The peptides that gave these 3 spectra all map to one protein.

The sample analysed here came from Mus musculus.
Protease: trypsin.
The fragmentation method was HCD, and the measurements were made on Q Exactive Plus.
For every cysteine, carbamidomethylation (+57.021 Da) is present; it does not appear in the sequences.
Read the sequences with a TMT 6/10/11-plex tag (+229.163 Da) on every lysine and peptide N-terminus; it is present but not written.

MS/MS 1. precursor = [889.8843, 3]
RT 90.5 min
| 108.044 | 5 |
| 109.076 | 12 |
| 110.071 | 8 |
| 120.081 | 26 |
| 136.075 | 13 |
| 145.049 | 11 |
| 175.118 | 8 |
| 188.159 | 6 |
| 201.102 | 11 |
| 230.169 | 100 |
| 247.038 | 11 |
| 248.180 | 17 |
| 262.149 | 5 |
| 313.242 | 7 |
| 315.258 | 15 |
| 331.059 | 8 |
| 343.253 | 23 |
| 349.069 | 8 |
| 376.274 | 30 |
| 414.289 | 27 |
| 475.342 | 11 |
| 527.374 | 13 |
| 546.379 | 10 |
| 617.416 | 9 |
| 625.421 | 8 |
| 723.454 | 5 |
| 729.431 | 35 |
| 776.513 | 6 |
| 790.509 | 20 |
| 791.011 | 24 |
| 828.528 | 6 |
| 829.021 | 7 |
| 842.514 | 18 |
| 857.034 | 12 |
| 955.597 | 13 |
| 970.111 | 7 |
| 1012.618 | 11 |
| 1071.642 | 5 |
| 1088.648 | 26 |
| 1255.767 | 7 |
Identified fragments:
230.169  cleaved tag
315.258  a1
343.253  b1
376.274  y1
414.289  b2
475.342  y2
527.374  b3
546.379  y3
617.416  y4
625.421  internal GPLK
723.454  y10²⁺
729.431  b5
790.509  b11²⁺
791.011  b11²⁺ isotope
828.528  y12²⁺
842.514  b6
857.034  y13²⁺
955.597  b7
970.111  y15²⁺
1012.618  b8
1088.648  y9
Putative peptide: LALSDLLGPLKPSSSLAAVK
ID confidence: 99%

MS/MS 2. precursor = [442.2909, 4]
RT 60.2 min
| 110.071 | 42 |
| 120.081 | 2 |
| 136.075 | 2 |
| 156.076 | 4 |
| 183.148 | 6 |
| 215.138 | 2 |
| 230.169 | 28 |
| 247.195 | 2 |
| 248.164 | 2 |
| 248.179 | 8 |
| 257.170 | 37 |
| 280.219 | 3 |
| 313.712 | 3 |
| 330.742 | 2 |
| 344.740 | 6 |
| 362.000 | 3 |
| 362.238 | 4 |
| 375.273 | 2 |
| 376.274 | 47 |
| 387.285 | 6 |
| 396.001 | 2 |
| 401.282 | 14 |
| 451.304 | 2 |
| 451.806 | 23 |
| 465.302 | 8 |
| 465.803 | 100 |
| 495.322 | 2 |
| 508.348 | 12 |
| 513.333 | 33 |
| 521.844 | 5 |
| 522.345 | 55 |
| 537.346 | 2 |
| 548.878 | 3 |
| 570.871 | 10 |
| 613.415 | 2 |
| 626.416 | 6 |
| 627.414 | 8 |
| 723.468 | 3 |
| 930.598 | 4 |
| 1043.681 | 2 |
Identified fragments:
110.071  imm(H)
215.138  internal TL
230.169  cleaved tag
257.170  y2²⁺
313.712  y3²⁺
344.740  b2²⁺
362.238  y4²⁺
376.274  y1
401.282  b3²⁺
465.803  b4²⁺
495.322  y2-H2O
513.333  y2
522.345  b5²⁺
570.871  b6²⁺
626.416  y3
627.414  b7²⁺
723.468  y4
930.598  b4
1043.681  b5
Putative peptide: KTLELPLHK
ID confidence: 99%

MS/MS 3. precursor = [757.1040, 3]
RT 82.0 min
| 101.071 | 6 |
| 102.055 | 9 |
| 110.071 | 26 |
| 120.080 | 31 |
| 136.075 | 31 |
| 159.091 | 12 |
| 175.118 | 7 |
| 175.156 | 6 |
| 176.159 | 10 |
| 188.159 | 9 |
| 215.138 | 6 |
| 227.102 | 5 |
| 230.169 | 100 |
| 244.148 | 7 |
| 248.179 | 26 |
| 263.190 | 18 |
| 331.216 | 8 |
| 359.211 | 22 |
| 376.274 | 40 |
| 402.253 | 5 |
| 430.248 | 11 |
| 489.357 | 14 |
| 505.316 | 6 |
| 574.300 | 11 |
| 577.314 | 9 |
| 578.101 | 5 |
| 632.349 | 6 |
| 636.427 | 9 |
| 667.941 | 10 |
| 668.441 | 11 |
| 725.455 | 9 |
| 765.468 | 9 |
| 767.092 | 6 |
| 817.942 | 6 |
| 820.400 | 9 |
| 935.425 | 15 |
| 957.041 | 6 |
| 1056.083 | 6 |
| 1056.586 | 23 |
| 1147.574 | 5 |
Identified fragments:
102.055  imm(E)
120.080  imm(F)
230.169  cleaved tag
331.216  a1
359.211  b1
376.274  y1
402.253  a2
430.248  b2
489.357  y2
577.314  b3
636.427  y3
667.941  y7²⁺
668.441  y7²⁺ isotope
725.455  y8²⁺
765.468  y4
820.400  b6
935.425  b7
1147.574  b9
Putative peptide: EAFAGDDVIKEFLK
ID confidence: 99%

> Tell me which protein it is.
U3 small nucleolar RNA-associated protein 14 homolog A (Utp14a, Q640M1).

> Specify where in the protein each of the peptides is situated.
LALSDLLGPLKPSSSLAAVK (85-104), KTLELPLHK (114-122), EAFAGDDVIKEFLK (594-607).

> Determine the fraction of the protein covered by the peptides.
43 of 767 residues covered (6%).